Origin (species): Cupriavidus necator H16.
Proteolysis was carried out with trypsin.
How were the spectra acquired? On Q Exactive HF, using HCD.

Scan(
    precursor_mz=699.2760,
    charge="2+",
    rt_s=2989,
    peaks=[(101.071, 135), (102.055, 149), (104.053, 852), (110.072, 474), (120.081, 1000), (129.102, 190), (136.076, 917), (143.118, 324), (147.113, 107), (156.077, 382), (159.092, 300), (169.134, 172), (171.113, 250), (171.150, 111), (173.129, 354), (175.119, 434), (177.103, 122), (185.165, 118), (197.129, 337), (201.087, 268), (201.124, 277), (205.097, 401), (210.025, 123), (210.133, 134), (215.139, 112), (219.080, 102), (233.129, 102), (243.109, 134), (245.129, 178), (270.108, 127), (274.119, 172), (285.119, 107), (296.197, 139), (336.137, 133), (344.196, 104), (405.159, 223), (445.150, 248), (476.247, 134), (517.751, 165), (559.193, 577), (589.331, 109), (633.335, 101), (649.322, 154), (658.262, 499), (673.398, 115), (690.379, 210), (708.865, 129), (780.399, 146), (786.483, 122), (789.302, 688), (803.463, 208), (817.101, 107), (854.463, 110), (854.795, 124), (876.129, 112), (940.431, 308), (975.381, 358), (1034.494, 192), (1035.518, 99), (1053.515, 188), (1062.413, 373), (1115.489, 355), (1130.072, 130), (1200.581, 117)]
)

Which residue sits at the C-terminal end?
H, that is, histidine.

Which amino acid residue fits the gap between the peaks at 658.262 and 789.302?
Between the peaks lies a gap of 131.040, matching methionine (M), for which the residue mass is 131.040.

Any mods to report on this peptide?
Yes. The peptide carries the following: carbamidomethylation on C9.

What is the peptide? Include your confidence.
FGMSWMVNC(+57.02)EH, near certain

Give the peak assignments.
Imm-E (102.055); Imm-M (104.053); Imm-H (110.072); Imm-F (120.081); y1 (156.077); Imm-W (159.092); a2 (177.103); b2 (205.097); internal MS (219.080); internal SW (274.119); y2 (285.119); b3 (336.137); b4-H2O (405.159); y3 (445.150); y4 (559.193); y5 (658.262); y6 (789.302); y7 (975.381); y8 (1062.413)

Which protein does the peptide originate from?
VOC family protein (H16_B1645, Q0K0P4), residues 126 to 136.

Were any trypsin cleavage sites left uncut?
Missed sites: 0.

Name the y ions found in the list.
y1, y2, y3, y4, y5, y6, y7 and y8.

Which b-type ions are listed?
b2 and b3.